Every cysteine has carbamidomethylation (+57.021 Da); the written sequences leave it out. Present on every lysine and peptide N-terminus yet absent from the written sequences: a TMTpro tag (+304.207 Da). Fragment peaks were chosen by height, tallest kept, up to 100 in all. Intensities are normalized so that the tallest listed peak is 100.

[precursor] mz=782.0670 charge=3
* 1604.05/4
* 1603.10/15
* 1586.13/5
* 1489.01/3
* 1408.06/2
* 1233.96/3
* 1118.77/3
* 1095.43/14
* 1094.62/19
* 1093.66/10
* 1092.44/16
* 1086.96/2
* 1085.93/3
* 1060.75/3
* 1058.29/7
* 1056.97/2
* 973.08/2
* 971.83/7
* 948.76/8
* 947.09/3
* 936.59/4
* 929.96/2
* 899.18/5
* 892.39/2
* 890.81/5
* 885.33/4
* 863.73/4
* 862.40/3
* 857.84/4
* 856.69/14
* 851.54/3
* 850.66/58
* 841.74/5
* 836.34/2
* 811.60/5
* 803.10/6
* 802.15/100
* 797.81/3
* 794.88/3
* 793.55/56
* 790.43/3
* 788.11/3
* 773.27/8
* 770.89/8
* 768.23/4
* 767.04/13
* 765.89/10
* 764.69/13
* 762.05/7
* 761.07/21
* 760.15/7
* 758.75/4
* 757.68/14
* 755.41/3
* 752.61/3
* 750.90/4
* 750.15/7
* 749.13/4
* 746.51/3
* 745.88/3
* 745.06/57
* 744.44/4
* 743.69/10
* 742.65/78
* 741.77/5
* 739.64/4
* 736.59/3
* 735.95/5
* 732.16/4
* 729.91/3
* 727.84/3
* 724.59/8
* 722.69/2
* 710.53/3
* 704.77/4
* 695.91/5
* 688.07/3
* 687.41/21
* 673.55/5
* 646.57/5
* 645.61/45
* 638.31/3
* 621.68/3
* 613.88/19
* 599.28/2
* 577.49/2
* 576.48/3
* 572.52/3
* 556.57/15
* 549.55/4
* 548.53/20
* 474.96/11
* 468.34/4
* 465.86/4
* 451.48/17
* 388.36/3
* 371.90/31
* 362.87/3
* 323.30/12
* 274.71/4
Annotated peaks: y3(2+) = 323.30; y4(2+) = 371.90; y1 = 451.48; b1 = 468.34; b5(2+) = 474.96; y2 = 548.53; y2 isotope = 549.55; b6(2+) = 556.57; b7(2+) = 613.88; y3 = 645.61; y3 isotope = 646.57; b8(2+) = 687.41; b3 = 710.53; y4-H2O = 724.59; y4 = 742.65; y4 isotope = 743.69; b9(2+) = 745.06; b10(2+) = 802.15; b4 = 811.60; b11(2+) = 850.66; y5 = 856.69; y5 isotope = 857.84; b12(2+) = 899.18; b5 = 948.76; y6 = 971.83; b6-NH3 = 1094.62; b6-NH3 isotope = 1095.43; y7 = 1118.77
Matches:
1. YNQTHYDFDNPPPK (confidence 99%)
Chemical formula: C95[13C]14H156N22[15N]4O31; Precursor mass error: +0.5 ppm; Backbone bonds with an ion: 12 of 13; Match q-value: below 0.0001; Protein: Splicing factor Cactin (CACTIN, Q8WUQ7); Protein positions: 658-671; Protein's organism: Homo sapiens; Measured neutral mass: 2343.179 Da

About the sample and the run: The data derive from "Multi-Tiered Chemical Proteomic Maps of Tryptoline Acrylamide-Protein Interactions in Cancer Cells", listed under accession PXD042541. The sample was obtained from Homo sapiens. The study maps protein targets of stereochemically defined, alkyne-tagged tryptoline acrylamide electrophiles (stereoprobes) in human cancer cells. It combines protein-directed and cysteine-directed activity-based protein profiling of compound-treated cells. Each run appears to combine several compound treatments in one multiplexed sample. Sample conditions: strain: Ramos; material: cells. Proteins were subjected to digestion with trypsin. Fragmentation = CID. Fragment m/z values are accurate only to about 0.5.